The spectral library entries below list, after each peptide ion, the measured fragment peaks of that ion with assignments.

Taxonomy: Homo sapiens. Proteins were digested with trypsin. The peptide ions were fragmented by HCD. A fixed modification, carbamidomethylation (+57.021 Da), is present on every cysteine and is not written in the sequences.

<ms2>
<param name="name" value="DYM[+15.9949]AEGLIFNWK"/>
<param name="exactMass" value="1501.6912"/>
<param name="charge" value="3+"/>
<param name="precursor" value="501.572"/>
<mz_values>120.081 129.103 130.087 136.076 143.118 147.113 159.092 170.060 191.084 199.180 217.097 219.080 230.080 233.165 245.092 251.103 258.109 261.160 262.119 273.135 279.098 288.171 297.656 298.155 301.130 311.106 315.182 316.164 333.193 339.101 347.161 348.126 354.199 362.136 375.203 382.144 405.145 408.123 410.140 426.134 430.210 447.236 448.196 494.198 497.171 533.288 565.233 577.279 594.204 594.304 596.204 601.225 619.236 626.216 665.227 683.234 694.275 707.388 714.313 732.319 768.325 778.308 796.319 877.494</mz_values>
<intensity_values>27 5 3 8 3 6 19 3 6 3 3 7 4 6 3 17 3 5 21 11 4 6 5 6 6 7 3 6 42 3 3 5 4 4 11 3 8 3 3 23 11 34 4 6 9 3 3 7 3 100 4 3 14 5 5 17 3 44 3 9 3 3 8 5</intensity_values>
<ion>"Imm-F" "y(1)-H2O" "y(1)-NH3" "Imm-Y" "" "y(1)" "Imm-W" "" "int M[+15.9949]A-CO" "" "" "int M[+15.9949]A" "" "int IF-CO" "" "a(2)" "int AEG" "int IF" "int FN" "int NW-CO" "b(2)" "" "y(4)^2" "" "int NW" "int YM[+15.9949]" "y(2)-H2O" "y(2)-NH3" "y(2)" "" "" "int M[+15.9949]AE" "y(5)^2" "b(3)-CH4SO" "int IFN" "int YM[+15.9949]A" "int M[+15.9949]AEG" "b(3)-H2O" "" "b(3)" "y(3)-NH3" "y(3)" "int FNW" "" "b(4)" "" "" "y(4)-NH3" "" "y(4)" "" "" "b(6)-CH4SO" "b(5)" "b(6)-H2O" "b(6)" "" "y(5)" "" "b(7)-CH4SO" "a(7)" "b(7)-H2O" "b(7)" "y(7)"</ion>
</ms2>
P(correct): 99%